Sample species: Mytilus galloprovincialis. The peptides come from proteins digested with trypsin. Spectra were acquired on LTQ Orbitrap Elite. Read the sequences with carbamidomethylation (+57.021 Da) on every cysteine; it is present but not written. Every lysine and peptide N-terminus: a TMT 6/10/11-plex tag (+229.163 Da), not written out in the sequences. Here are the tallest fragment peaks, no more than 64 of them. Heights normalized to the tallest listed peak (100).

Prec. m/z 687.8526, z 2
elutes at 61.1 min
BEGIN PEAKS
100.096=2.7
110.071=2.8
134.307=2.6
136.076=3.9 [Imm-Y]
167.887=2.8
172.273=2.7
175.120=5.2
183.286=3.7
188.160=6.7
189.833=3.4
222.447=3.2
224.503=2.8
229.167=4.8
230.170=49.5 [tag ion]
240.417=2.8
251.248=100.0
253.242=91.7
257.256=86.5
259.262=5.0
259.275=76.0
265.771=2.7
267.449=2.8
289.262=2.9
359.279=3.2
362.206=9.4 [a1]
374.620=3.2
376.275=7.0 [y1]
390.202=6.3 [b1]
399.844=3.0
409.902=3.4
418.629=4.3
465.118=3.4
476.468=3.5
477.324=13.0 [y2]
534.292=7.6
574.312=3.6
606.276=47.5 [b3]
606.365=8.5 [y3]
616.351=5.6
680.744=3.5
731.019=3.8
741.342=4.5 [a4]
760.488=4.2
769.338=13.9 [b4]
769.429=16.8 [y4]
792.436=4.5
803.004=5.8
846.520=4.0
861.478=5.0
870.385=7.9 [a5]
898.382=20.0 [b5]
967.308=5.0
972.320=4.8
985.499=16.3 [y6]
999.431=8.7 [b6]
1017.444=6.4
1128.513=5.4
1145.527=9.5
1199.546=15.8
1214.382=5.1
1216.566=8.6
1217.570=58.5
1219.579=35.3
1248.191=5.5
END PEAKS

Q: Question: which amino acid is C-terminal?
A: Lysine [K].

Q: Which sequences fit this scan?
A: CTDYETK
Confidence: very likely, 95%

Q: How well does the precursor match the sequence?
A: Theoretical m/z 687.8524; mass error +0.3 ppm.